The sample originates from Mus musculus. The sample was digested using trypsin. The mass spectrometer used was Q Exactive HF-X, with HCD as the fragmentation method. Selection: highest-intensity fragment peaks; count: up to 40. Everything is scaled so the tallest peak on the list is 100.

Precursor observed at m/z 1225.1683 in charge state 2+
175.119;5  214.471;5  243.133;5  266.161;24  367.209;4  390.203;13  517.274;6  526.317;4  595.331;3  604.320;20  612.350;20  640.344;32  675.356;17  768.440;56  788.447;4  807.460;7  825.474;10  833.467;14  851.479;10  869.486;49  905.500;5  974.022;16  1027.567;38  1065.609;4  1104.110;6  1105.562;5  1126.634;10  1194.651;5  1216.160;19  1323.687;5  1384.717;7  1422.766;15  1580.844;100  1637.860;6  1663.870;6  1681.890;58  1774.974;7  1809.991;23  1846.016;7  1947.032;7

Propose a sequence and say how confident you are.
LEFLHKTPVEEVPAAIAPFQGR
Confidence in the match: 0.99

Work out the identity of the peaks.
1580.844 -> y15; 1681.890 -> y16; 768.440 -> b6; 869.486 -> b7; 1027.567 -> y10; 640.344 -> b5; 266.161 -> internal-HK; 1809.991 -> y17; 612.350 -> a5; 604.320 -> y5; 1216.160 -> precursor-H2O++; 675.356 -> y6; 974.022 -> y18++; 1422.766 -> b12; 390.203 -> b3; 1126.634 -> y11; 851.479 -> b7-H2O; 1384.717 -> y13; 1846.016 -> b17; 1947.032 -> y18; 1774.974 -> b16; 1663.870 -> y16-H2O; 1104.110 -> y20++; 175.119 -> y1; 905.500 -> y17++; 243.133 -> b2; 1194.651 -> b10; 1323.687 -> b11; 367.209 -> internal-HKT; 788.447 -> y7; 1065.609 -> b9; 526.317 -> internal-FLHK

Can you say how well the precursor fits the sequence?
Taking 1225.1655 as the calculated m/z, the error equals +2.3 ppm.

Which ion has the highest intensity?
m/z 1580.844 corresponds to y15, i.e. the last 15 residues (PVEEVPAAIAPFQGR), charge 1+.

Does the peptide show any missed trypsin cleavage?
1: after K6.

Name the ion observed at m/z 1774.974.
m/z 1774.974 is identified as b16, representing the first 16 residues (LEFLHKTPVEEVPAAI), charge 1+.